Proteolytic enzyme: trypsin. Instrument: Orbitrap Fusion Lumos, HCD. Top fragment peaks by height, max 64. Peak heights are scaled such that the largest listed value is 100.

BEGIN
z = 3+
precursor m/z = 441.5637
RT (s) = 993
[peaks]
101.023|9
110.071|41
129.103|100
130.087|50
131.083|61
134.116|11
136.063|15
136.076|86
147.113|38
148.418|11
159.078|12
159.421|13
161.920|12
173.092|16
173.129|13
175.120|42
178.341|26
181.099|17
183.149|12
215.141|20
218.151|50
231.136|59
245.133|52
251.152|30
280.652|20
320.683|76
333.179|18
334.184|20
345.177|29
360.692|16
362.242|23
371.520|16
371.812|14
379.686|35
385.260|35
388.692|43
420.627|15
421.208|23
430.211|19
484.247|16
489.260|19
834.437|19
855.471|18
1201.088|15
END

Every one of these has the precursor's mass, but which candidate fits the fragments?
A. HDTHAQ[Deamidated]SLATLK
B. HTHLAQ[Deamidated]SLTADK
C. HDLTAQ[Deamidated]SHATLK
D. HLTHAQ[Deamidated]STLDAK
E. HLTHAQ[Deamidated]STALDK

Best fit: D

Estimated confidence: 0.98
Explained peaks: 110.071 = immonium H, 129.103 = y1-H2O, 130.087 = y1-NH3, 147.113 = y1, 218.151 = y2, 245.133 = b4++, 251.152 = b2, 280.652 = b5++, 333.179 = y3, 345.177 = b6++, 379.686 = b7-H2O++, 388.692 = b7++, 430.211 = b8-H2O++, 489.260 = b4, 834.437 = y8